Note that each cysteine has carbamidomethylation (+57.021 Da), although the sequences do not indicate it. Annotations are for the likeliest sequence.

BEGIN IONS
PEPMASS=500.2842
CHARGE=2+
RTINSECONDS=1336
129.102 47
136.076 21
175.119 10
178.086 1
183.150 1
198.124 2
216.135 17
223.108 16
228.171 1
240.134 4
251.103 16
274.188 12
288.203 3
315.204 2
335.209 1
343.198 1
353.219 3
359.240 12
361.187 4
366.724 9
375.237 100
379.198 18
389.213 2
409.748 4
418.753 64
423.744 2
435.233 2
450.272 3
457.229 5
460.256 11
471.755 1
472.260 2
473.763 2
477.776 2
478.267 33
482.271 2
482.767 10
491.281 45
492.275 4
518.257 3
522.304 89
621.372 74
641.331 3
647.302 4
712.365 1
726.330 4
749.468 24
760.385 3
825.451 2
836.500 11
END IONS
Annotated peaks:
- 175.12: y1 +R
- 288.20: y2 +L
- 359.24: y3 +A
- 522.30: y4 +Y
- 621.37: y5 +V
- 749.47: y6 +K
- 375.24: y6++
- 836.50: y7 +S
- 418.75: y7++
- 251.10: b2 +YS
- 379.20: b3 +K
- 478.27: b4 +V
- 641.33: b5 +Y
- 712.37: b6 +A
- 825.45: b7 +L
- 366.72: y6-NH3++
- 409.75: y7-H2O++
- 361.19: b3-H2O
- 460.26: b4-H2O
- 223.11: a2
- 450.27: a4
- 491.28: p-H2O++
- 198.12: int SK-H2O
- 216.14: int SK
- 228.17: int KV
- 315.20: int SKV
- 136.08: Y immonium
Candidate peptides:
  YSKVYALR	99%
Formula: C47H74N12O12
Theoretical neutral mass: 998.5549 Da
Error: -1.1 ppm
Explained intensity: 83%

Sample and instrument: Conditions of this sample: run type: standard. The technique used to fragment the peptides was HCD. These are synthetic peptides, not a digest.